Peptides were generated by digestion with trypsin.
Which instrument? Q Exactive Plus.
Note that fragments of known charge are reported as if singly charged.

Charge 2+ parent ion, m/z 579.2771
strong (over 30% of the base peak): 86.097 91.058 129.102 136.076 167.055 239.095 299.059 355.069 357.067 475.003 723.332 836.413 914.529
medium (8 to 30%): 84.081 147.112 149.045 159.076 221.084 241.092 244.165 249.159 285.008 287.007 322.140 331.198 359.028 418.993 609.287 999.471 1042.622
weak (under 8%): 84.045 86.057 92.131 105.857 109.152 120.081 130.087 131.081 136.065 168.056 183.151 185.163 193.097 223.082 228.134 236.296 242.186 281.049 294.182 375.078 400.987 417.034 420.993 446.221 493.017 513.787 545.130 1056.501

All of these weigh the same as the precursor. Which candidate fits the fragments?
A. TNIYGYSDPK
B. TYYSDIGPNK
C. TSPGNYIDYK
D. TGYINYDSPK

Best fit: D
Counting the matched b and y ions gives 5 for A, 2 for B, 2 for C and 11 for D.

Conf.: almost certain, 99%
Marked peaks:
K-NH3 immonium 84.081
L/I immonium 86.097
y(1)-H2O 129.102
y(1)-NH3 130.087
a(2) 131.081
Y immonium 136.076
y(1) 147.112
b(2) 159.076
y(2) 244.165
b(3) 322.140
y(3) 331.198
y(4) 446.221
y(5) 609.287
y(6) 723.332
y(7) 836.413
y(8) 999.471
y(9) 1056.501